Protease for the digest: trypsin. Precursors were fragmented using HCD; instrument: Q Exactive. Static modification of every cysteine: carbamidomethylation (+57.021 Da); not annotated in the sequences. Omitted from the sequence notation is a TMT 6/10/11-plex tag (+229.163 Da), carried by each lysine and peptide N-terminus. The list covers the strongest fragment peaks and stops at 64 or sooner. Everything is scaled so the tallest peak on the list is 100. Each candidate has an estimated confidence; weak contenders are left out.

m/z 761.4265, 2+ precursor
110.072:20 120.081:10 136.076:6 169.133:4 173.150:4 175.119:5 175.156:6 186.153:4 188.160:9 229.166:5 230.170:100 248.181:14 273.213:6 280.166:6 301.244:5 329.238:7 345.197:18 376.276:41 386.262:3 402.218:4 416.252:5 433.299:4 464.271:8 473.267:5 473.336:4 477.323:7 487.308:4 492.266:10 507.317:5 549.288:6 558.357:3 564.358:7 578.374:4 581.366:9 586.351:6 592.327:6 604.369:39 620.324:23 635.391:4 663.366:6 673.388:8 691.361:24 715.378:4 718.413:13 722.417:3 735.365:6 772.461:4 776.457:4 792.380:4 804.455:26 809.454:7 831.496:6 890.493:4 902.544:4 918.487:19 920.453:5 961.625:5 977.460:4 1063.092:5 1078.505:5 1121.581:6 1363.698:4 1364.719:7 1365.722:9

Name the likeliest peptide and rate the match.
1. DFQALNPMK [99%]

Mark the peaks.
imm. F 120.081, tag ion 230.170, b1 345.197, y1 376.276, y5(2+) 416.252, a2 464.271, b2 492.266, y2 507.317, a3 592.327, y3 604.369, b3 620.324, a4 663.366, b4 691.361, y4 718.413, y5 831.496, a6 890.493, b6 918.487